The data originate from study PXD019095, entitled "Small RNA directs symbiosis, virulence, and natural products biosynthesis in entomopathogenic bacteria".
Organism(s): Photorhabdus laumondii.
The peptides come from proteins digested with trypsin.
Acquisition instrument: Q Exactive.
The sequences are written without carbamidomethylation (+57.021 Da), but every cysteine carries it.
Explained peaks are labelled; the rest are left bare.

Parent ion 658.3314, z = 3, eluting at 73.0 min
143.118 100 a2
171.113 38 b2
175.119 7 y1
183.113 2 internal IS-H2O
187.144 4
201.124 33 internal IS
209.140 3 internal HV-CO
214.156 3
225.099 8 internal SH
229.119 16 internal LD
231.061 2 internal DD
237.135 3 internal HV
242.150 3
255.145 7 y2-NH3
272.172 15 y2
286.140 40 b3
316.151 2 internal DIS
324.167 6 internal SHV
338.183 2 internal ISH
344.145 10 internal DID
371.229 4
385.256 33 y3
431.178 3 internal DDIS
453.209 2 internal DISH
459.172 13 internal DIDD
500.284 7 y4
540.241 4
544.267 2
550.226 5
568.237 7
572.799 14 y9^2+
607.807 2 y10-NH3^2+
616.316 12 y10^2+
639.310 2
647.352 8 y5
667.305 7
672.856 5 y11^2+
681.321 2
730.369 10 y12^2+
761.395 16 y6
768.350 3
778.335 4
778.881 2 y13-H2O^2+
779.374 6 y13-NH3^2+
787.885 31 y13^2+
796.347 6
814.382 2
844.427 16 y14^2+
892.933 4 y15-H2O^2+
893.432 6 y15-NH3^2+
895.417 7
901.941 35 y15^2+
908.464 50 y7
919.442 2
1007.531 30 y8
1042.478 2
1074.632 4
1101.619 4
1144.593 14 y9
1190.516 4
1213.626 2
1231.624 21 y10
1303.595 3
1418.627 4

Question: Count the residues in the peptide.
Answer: The peptide has 17 residues.

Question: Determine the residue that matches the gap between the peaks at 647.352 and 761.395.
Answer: A difference of 114.043 is observed; it matches asparagine (N), residue mass 114.043.

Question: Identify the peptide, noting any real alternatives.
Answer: GLDIDDISHVFNFDLPR
Confidence in the match: high
Other candidates: none

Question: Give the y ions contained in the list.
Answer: y1, y2, y3, y4, y5, y6, y7, y8, y9, y10, y11, y12, y13, y14 and y15.

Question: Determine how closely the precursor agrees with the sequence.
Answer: Theory gives m/z 658.3303; the error is then +1.7 ppm.

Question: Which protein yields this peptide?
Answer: ATP-dependent RNA helicase SrmB (srmB, A0A6L9JNU2), residues 311 to 327.